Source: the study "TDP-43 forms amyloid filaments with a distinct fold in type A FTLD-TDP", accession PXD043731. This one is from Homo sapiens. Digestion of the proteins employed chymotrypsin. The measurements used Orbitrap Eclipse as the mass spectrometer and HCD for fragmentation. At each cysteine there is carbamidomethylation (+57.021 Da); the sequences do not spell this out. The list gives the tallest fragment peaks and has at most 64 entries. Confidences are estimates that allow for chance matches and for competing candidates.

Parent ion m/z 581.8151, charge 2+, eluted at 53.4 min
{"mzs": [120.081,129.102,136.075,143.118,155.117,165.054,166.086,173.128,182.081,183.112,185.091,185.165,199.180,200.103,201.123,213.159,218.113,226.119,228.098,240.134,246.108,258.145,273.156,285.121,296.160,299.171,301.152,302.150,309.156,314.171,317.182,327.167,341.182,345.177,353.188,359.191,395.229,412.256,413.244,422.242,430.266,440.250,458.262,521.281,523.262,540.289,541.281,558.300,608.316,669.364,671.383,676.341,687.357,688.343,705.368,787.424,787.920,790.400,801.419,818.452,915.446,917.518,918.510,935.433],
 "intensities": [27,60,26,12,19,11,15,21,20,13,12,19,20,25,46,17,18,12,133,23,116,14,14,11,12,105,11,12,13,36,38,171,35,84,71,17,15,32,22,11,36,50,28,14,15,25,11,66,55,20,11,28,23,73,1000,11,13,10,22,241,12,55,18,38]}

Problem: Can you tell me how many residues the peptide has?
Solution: Residues: 11.

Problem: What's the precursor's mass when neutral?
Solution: The neutral mass is 1161.616 Da, from (m/z − 1.00728) × 2.

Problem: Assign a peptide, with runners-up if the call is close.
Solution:
1. SGTVLPSAQRF, 99%

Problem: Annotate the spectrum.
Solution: {"immonium F": 120.081, "y1+": 166.086, "int. TV-CO": 173.128, "int. TV-H2O": 183.112, "int. PS": 185.091, "int. VL-CO": 185.165, "int. AQ": 200.103, "int. TV": 201.123, "int. VL": 213.159, "a3+": 218.113, "b3-H2O+": 228.098, "int. GTV-H2O": 240.134, "b3+": 246.108, "int. GTV": 258.145, "a4+": 317.182, "b4-H2O+": 327.167, "b4+": 345.177, "y6++": 353.188, "a5+": 430.266, "b5-H2O+": 440.250, "b5+": 458.262, "y4+": 521.281, "int. PSAQR": 540.289, "y5+": 608.316, "y6-H2O+": 687.357, "y6-NH3+": 688.343, "y6+": 705.368, "y7-NH3+": 801.419, "y7+": 818.452, "y8+": 917.518}

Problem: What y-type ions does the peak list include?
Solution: y1, y4, y5, y6, y7 and y8.

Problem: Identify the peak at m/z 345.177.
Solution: The m/z 345.177 peak is b4+, meaning the first 4 residues (SGTV), charge 1+.

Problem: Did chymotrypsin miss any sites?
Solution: None were missed.

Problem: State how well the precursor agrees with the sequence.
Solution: Against the calculated m/z of 581.8144, the error is +1.2 ppm.